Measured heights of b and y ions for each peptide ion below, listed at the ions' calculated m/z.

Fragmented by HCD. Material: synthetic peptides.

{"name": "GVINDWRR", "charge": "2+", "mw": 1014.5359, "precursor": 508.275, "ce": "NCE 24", "peakList": {"157.097": [13, "b2+"], "175.119": [52, "y1+"], "270.181": [22, "b3+"], "316.667": [34, "y4++"], "373.688": [14, "y5++"], "384.224": [4, "b4+"], "430.230": [37, "y6++"], "479.764": [9, "y7++"], "499.251": [66, "b5+"], "517.299": [100, "y3+"], "632.326": [9, "y4+"], "746.369": [15, "y5+"], "841.432": [43, "b7+"], "859.453": [32, "y6+"]}}

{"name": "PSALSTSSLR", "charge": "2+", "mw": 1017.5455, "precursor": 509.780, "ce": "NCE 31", "peakList": {"175.119": [12, "y1+"], "185.092": [42, "b2+"], "256.129": [59, "b3+"], "288.203": [2, "y2+"], "369.213": [19, "b4+"], "375.235": [4, "y3+"], "456.245": [4, "b5+"], "461.254": [2, "y9++"], "462.267": [11, "y4+"], "563.315": [28, "y5+"], "650.347": [100, "y6+"], "763.431": [44, "y7+"], "834.468": [63, "y8+"], "921.500": [82, "y9+"]}}

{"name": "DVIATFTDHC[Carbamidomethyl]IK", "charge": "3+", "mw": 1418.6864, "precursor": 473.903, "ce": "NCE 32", "peakList": {"147.113": [100, "y1+"], "215.103": [86, "b2+"], "260.197": [13, "y2+"], "387.184": [16, "y6++"], "420.228": [95, "y3+"], "460.718": [40, "y7++"], "500.271": [7, "b5+"], "511.242": [45, "y8++"], "546.761": [33, "y9++"], "557.286": [45, "y4+"], "603.303": [10, "y10++"], "672.313": [27, "y5+"], "773.361": [77, "y6+"], "920.429": [50, "y7+"], "1021.477": [38, "y8+"], "1092.514": [15, "y9+"]}}

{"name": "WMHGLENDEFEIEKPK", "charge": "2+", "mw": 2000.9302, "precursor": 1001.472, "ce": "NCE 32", "peakList": {"147.113": [12, "y1+"], "244.166": [100, "y2+"], "372.261": [25, "y3+"], "455.186": [50, "b3+"], "501.303": [14, "y4+"], "512.207": [12, "b4+"], "614.387": [11, "y5+"], "625.292": [14, "b5+"], "694.782": [7, "b11++"], "743.430": [7, "y6+"], "754.334": [12, "b6+"], "774.383": [5, "y13++"], "842.912": [97, "y14++"], "868.377": [6, "b7+"], "890.498": [6, "y7+"], "908.433": [11, "y15++"], "983.404": [10, "b8+"], "1019.541": [8, "y8+"], "1112.447": [9, "b9+"], "1134.568": [6, "y9+"], "1248.611": [12, "y10+"], "1259.515": [9, "b10+"], "1377.653": [13, "y11+"], "1388.558": [19, "b11+"], "1490.737": [5, "y12+"], "1501.642": [14, "b12+"], "1547.759": [27, "y13+"], "1630.684": [11, "b13+"], "1684.818": [7, "y14+"]}}